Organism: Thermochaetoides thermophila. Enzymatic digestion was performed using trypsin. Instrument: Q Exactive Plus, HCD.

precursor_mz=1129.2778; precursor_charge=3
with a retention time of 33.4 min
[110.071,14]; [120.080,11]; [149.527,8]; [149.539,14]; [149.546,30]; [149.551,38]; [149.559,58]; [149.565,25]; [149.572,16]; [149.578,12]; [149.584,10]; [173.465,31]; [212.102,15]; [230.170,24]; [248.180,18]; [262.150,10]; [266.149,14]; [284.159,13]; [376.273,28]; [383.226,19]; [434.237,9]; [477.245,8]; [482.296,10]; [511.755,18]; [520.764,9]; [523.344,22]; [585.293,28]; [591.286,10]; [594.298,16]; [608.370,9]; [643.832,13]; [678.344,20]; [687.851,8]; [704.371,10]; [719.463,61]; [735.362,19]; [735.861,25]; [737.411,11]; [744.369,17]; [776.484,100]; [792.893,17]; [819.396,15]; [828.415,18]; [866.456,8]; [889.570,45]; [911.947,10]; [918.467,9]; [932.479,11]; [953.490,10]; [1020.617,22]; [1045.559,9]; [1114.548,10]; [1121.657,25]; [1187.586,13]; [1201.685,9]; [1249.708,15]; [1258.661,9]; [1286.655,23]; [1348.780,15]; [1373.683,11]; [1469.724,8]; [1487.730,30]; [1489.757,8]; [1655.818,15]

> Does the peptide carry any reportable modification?
Yes. To be listed: a TMT 6/10/11-plex tag on the N-terminus and a TMT 6/10/11-plex tag on K27.

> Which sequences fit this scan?
1. (+229.16)-QLHEESSFVSNPAPSVVVQTMLGPVFK(+229.16)	99%

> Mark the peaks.
110.071 (H immonium), 120.080 (F immonium), 212.102 (internal NP), 230.170 (cleaved tag), 266.149 (internal PAP), 284.159 (internal PSV), 376.273 (y1+), 383.226 (internal PSVV), 477.245 (b6++), 482.296 (internal PSVVV), 511.755 (b7-H2O++), 520.764 (b7++), 523.344 (y2+), 585.293 (b8-H2O++), 594.298 (b8++), 608.370 (b3+), 643.832 (b9++), 678.344 (b10-H2O++), 719.463 (y4+), 735.362 (b11-H2O++), 735.861 (b11-NH3++), 737.411 (b4+), 744.369 (b11++), 776.484 (y5+), 792.893 (b12++), 828.415 (b13++), 866.456 (b5+), 889.570 (y6+), 911.947 (b15-NH3++), 953.490 (b6+), 1020.617 (y7+), 1121.657 (y8+), 1187.586 (b8+), 1249.708 (y9+), 1258.661 (a9+), 1286.655 (b9+), 1348.780 (y10+), 1373.683 (b10+), 1469.724 (b11-H2O+), 1487.730 (b11+), 1655.818 (b13+)

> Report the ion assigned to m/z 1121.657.
m/z 1121.657: y8+, the last 8 residues (TMLGPVFK), charge 1+.